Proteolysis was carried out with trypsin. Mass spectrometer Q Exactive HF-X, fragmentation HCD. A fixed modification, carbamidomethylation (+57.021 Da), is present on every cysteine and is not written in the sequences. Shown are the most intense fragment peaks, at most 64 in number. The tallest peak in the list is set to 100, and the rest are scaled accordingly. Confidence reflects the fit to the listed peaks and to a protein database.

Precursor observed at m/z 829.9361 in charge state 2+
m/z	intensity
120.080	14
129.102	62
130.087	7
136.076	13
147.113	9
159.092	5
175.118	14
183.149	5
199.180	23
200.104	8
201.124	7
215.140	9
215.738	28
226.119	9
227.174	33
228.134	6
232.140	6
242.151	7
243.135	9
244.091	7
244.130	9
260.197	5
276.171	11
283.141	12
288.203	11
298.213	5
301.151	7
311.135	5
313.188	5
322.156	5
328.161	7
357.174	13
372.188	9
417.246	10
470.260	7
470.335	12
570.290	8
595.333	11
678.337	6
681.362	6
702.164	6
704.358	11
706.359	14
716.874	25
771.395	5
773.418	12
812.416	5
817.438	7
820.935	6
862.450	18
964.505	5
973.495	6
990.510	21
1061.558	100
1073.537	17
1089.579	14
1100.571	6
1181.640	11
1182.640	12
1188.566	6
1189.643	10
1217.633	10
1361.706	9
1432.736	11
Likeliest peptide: ELAQQVQGVAQQFGR (99%)
Modified residues: none | Formula: C71H115N23O23 | Theoretical neutral mass: 1657.8536 Da | Error: +2.4 ppm | Explained intensity: 19% | Bond coverage: 8 of 14 | Precursor neutral mass: 1657.858 Da | Stretches of unproven order: E1-L2, A3-Q4, G8-V9, A10-F13
Fragment annotation: 175.12 (y1+); 232.14 (y2+); 706.36 (y6+); 862.45 (y8+); 990.51 (y9+); 1089.58 (y10+); 1217.63 (y11+); 243.14 (b2+); 570.29 (b5+); 973.50 (y9-NH3+); 215.14 (a2+); 820.94 (precursor-H2O++); 120.08 (imm(F))